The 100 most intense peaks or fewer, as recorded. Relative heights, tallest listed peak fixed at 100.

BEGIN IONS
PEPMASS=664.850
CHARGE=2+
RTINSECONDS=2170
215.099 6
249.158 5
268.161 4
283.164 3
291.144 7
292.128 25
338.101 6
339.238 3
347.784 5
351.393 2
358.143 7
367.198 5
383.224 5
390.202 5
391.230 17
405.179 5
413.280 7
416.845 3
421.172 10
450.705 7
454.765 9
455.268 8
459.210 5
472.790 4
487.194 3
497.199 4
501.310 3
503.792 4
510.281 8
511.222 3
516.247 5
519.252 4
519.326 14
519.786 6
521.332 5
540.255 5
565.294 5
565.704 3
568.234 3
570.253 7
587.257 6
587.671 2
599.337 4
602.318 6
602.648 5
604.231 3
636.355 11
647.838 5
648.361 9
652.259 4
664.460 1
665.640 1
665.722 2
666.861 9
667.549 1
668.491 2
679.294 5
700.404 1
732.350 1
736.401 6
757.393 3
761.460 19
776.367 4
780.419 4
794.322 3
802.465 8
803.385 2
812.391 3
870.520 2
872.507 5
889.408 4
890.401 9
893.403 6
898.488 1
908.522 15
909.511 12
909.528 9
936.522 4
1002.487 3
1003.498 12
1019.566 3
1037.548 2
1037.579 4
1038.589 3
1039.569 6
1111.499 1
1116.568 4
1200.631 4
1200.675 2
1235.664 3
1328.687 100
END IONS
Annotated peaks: 391.230 y(3) +PFK, 519.326 y(4) +K, 648.361 y(5) +E, 761.460 y(6) +L, 908.522 y(7) +F, 454.765 y(7)++, 1037.579 y(8) +E, 1200.631 y(9) +Y, 292.128 b(3) +GAY, 421.172 b(4) +E, 568.234 b(5) +F, 1019.566 y(8)-H2O, 510.281 y(8)-H2O++, 1328.687 prec, 390.202 EFL internal, 455.268 y(7)++ isotope, 909.528 y(7) isotope, 1038.589 y(8) isotope
Leading candidate: GAYEFLEKPFK (prob. 99%)
Modified residues: none | Theoretical neutral mass: 1327.6812 Da | Explained intensity: 45% | Cleavages seen: 7 of 10 | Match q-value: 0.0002 | Species: Caulobacter vibrioides | Residues whose order the peaks leave open: G1-A2, P9-K11

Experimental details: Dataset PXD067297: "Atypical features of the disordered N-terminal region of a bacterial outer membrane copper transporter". Sample from Caulobacter vibrioides NA1000. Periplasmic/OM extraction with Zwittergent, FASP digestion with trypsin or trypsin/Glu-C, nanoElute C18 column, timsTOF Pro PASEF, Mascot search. Experimental condition: strain: NA1000; medium: PYE. Digestion of the proteins employed trypsin. MS/MS acquired on timsTOF Pro.